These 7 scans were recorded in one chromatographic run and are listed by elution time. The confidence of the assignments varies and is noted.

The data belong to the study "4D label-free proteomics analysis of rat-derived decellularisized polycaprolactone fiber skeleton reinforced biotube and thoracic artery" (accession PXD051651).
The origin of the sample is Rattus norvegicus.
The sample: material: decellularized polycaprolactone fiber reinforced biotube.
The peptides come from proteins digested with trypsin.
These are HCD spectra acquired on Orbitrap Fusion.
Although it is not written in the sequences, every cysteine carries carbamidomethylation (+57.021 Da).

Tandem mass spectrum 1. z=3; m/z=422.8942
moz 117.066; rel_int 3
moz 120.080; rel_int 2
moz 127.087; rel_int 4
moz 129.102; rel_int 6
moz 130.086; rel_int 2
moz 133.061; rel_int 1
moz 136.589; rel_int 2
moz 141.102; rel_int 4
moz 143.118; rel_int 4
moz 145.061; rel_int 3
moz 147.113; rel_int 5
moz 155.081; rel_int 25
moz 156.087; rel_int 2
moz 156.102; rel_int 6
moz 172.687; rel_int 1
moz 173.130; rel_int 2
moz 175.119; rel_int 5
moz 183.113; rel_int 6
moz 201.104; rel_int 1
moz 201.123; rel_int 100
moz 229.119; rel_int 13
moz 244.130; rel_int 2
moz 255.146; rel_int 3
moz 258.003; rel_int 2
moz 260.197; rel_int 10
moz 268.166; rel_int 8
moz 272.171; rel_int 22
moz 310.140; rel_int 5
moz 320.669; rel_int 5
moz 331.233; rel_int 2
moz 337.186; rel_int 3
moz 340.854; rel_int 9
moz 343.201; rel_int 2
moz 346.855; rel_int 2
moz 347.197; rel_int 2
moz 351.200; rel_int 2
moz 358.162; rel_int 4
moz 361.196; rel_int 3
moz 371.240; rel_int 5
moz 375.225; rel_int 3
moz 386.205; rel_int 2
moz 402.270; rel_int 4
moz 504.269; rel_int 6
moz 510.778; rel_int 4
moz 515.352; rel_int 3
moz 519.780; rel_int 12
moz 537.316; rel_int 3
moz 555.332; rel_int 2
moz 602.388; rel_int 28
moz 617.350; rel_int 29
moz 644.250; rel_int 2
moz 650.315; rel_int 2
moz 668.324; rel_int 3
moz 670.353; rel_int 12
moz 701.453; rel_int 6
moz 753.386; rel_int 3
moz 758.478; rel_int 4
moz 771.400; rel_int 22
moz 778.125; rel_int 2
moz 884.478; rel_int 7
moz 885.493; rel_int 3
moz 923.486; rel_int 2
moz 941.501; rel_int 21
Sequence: DIPGLTDTT[Dehydrated]VPR
Assignment confidence: weak
Lower-ranked matches: DIPGLTDT[Dehydrated]TVPR, weak
The site of the modification is ambiguous.
Marked peaks (best match):
ion	m/z
a2	201.123
internal-PG	155.081
y7	771.400
y2	272.171
y9	941.501
b2	229.119
y6	670.353
y10++	519.780
internal-IPG	268.166
y8	884.478
internal-T[Dehydrated]V	183.113
y3	371.240
y1	175.119
internal-PG-CO	127.087
y10-H2O++	510.778
y7-H2O	753.386
y2-NH3	255.146
y5-H2O	537.316
y5	555.332
y2++	136.589
y10+++	346.855
y7++	386.205
y9-H2O	923.486
internal-PG iso1	156.087

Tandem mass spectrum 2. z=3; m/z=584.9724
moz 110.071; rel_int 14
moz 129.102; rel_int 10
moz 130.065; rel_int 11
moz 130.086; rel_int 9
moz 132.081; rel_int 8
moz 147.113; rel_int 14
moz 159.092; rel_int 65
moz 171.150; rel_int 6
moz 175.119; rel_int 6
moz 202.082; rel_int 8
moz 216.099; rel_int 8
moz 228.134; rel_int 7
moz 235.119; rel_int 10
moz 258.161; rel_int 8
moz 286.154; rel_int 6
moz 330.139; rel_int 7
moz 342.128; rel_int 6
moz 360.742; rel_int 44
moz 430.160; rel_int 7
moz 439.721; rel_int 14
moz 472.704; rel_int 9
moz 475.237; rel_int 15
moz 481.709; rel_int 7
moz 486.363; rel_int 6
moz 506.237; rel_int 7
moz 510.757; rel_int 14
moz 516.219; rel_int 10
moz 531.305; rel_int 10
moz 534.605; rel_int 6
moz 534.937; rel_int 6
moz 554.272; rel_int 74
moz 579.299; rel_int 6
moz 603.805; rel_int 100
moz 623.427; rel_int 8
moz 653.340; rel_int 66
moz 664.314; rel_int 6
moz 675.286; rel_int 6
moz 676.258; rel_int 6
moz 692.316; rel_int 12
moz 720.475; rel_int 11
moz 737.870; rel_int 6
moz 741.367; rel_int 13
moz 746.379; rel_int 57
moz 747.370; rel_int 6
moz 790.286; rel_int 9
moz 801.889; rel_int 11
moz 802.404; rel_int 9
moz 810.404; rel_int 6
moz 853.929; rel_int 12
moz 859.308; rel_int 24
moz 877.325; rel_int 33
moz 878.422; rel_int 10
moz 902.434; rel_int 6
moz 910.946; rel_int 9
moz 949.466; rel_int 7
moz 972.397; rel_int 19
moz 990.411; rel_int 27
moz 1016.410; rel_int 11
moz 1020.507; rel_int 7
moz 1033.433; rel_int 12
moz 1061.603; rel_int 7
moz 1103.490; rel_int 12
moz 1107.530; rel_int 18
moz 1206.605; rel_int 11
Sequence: WPDHGVPEDPHLLLK
Assignment confidence: strong
Lower-ranked matches: nothing close
Marked peaks:
ion	m/z
imm. W	159.092
y6++	360.742
y1	147.113
imm. H	110.071
b6	692.316
b9	1033.433
y6	720.475
y1-H2O	129.102
y9++	531.305
y1-NH3	130.086
y5	623.427
y9	1061.603
internal-PDHGV	506.237
b13++	747.370
parent-NH3+++	579.299
y4	486.363
internal-PED	342.128

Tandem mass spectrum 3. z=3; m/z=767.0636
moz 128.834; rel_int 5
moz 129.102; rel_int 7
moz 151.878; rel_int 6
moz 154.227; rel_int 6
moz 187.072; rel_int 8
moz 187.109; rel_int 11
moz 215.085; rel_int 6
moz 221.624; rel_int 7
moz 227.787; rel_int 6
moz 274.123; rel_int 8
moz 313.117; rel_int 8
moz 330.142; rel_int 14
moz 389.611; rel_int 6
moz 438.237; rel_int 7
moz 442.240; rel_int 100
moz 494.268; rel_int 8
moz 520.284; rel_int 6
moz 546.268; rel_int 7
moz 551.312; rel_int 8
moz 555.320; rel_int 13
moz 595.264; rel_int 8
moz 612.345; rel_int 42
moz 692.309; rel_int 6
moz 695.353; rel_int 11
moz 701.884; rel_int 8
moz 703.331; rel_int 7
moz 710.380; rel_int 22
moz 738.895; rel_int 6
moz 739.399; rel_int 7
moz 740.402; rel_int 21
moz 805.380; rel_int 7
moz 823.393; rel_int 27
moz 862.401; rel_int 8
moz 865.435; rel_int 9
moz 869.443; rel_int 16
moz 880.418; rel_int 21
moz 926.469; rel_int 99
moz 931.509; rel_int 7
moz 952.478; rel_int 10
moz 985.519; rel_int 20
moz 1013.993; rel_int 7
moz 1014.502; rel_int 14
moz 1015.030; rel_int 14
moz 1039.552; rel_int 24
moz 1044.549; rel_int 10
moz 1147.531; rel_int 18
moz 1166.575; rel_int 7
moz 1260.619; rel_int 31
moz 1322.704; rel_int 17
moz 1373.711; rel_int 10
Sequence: GSQGPP[Oxidation]GP[Oxidation]IGPP[Oxidation]GLIGEQGIP[Oxidation]GPR
Assignment confidence: very weak
Lower-ranked matches: GSQGP[Oxidation]P[Oxidation]GPIGPP[Oxidation]GLIGEQGIP[Oxidation]GPR, very weak
The site of the modification is ambiguous.
Marked peaks (best match):
ion	m/z
y4	442.240
y9	926.469
y6	612.345
b14	1260.619
b9	823.393
y10	1039.552
y14++	710.380
b10	880.418
y7	740.402
y20++	985.519
b13	1147.531
y13	1322.704
y8	869.443
b4	330.142
y5	555.320
b15	1373.711
internal-GE	187.072
b4-NH3	313.117
b10-H2O	862.401
y15++ iso1	739.399
b9-H2O	805.380
y4++	221.624
y10++	520.284
y15++	738.895

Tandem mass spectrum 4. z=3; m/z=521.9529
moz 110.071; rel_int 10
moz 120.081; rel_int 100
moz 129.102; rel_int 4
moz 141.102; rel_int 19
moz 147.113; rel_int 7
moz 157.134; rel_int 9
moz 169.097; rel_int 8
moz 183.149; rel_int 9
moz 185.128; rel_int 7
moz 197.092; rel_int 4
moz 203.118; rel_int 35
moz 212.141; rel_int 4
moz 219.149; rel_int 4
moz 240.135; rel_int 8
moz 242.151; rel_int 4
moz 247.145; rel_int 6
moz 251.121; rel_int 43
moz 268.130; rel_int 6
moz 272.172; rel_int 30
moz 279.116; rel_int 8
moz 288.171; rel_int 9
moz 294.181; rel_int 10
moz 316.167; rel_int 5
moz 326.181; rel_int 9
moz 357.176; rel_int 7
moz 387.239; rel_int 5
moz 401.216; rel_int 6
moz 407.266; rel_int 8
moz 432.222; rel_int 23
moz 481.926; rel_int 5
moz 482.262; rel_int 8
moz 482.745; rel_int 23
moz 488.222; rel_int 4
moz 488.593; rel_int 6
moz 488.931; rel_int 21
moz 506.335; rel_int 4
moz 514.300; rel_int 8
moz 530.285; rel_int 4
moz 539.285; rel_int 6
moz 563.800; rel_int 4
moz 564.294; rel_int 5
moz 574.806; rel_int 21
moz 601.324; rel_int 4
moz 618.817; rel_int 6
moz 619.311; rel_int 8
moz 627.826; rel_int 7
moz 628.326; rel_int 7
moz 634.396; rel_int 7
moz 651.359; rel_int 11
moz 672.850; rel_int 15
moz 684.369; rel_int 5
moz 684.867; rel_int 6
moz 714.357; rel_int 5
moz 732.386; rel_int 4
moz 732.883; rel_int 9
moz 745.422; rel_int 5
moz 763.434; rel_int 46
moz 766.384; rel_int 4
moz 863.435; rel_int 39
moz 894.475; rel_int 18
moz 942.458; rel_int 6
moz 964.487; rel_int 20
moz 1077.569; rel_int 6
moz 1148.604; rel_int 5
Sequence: VPLQALDLSHN[Deamidated]SLR
Assignment confidence: weak
Lower-ranked matches: nothing close
Marked peaks:
ion	m/z
y13+++	488.931
imm. H	110.071
y13++	732.883
y11-NH3++	619.311
y11++ iso1	628.326
y11++	627.826
y12++ iso1	684.867
y11-H2O++	618.817
y8	942.458
y6	714.357
y12++	684.369
y10++	563.800

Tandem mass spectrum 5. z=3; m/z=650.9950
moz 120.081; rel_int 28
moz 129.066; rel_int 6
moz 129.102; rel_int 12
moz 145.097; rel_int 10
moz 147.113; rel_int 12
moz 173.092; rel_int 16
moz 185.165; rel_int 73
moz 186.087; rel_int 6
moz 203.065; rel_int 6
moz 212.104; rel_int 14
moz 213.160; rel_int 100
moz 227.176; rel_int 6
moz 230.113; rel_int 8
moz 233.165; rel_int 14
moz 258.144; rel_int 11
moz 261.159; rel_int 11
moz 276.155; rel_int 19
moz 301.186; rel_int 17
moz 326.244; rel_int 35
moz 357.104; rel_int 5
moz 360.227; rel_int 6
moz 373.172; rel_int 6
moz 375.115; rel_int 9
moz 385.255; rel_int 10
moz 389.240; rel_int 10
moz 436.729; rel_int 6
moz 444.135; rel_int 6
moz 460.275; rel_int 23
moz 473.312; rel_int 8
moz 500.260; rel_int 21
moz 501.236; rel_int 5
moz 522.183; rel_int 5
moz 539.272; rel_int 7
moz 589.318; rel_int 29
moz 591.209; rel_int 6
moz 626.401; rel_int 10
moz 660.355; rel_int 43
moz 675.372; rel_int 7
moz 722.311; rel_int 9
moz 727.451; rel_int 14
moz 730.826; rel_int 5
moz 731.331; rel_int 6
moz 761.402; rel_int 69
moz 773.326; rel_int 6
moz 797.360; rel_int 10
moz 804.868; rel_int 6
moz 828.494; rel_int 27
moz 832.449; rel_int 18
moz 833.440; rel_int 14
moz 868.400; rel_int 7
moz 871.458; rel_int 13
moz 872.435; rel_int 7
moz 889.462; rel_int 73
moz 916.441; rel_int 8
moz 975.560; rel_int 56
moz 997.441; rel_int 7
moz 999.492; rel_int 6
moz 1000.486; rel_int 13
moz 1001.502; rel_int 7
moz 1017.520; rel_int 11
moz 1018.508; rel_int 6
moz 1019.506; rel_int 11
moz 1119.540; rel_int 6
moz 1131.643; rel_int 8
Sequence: VLLFSDGN[Deamidated]SQGATAEAIEK
Assignment confidence: moderate
Lower-ranked matches: VLLFSDGNSQGATAEAIEK with an M+1 precursor, very weak
Either deamidation, or the instrument picked a heavier isotope.
Marked peaks (best match):
ion	m/z
b2	213.160
a2	185.165
y9	889.462
y7	761.402
y6	660.355
b3	326.244
y5	589.318
imm. F	120.081
y4	460.275
y10-H2O++	500.260
y2	276.155
internal-AT	173.092
internal-GAT-H2O	212.104
internal-LF-CO	233.165
y10-NH3	1000.486
y9-H2O	871.458
y1	147.113
y1-H2O	129.102
internal-LF	261.159
y2-H2O	258.144
y10	1017.520
y3	389.240
internal-AT-CO	145.097
internal-SDGN[Deamidated]	375.115
b9-H2O	916.441
b4	473.312
internal-GAT	230.113
y9-NH3	872.435
b6	675.372
internal-SD	203.065
y15-H2O++ iso1	731.331
internal-GA	129.066
b11	1119.540
internal-ATAE	373.172
internal-QG	186.087
internal-LL	227.176
y15-H2O++	730.826

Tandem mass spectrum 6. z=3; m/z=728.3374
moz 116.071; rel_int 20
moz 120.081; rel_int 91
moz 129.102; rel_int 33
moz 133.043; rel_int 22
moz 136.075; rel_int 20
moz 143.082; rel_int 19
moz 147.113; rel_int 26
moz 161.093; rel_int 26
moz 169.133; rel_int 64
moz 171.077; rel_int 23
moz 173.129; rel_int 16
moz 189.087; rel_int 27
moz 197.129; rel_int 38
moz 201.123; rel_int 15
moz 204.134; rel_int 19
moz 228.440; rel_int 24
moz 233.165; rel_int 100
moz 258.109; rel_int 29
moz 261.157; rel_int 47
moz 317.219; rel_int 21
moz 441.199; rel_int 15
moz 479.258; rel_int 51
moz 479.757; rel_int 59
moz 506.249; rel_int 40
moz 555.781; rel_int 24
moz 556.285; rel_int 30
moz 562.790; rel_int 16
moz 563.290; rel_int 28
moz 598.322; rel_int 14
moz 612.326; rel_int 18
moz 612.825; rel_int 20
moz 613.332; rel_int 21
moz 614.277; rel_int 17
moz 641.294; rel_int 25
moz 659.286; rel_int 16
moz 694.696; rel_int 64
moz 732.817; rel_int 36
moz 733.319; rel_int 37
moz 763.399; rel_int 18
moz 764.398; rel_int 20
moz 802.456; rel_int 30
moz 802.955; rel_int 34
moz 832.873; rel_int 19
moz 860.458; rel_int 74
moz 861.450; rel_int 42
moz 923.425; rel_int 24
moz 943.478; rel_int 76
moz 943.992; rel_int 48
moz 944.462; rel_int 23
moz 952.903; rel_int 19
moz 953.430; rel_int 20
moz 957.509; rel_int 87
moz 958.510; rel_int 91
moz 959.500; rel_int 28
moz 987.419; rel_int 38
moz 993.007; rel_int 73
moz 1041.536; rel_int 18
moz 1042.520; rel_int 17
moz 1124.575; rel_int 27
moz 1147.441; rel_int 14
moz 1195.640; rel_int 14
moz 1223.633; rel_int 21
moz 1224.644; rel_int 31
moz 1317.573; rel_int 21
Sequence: FIQESIFGLCPHM[Oxidation]TEDNK with an M+1 precursor
Assignment confidence: moderate
Lower-ranked matches: FIQESIFGLCP[Oxidation]HMTEDNK with an M+1 precursor, very weak
The site of the modification is ambiguous.
Marked peaks (best match):
ion	m/z
a2	233.165
imm. F	120.081
b2	261.157
y8	987.419
y12++ iso1	733.319
y12++	732.817
y1-H2O	129.102
y1	147.113
y8-CH4SO	923.425
imm. C(cam)	133.043
y11	1317.573
b16-NH3++	952.903
y14++	832.873
y11++	659.286
y9	1147.441

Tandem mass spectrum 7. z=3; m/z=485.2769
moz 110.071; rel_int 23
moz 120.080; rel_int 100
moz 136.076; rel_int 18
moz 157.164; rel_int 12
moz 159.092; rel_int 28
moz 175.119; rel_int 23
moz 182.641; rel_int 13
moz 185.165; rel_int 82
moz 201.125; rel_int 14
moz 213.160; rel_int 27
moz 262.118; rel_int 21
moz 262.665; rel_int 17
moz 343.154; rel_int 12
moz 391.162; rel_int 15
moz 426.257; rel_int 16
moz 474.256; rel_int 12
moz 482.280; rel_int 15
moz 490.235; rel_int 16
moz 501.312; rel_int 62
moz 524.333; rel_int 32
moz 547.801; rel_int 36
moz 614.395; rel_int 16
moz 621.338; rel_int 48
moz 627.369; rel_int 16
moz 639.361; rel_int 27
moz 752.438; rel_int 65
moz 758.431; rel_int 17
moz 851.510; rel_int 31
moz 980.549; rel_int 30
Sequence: VLFNEVLDHVLR
Assignment confidence: very strong
Lower-ranked matches: nothing close
Marked peaks:
ion	m/z
imm. F	120.080
a2	185.165
y6	752.438
y10++	621.338
y9++	547.801
y4	524.333
y7	851.510
y8	980.549
y5	639.361
b2	213.160
y1	175.119
imm. H	110.071
internal-FN	262.118
y4++	262.665
y7++	426.257
internal-FNE	391.162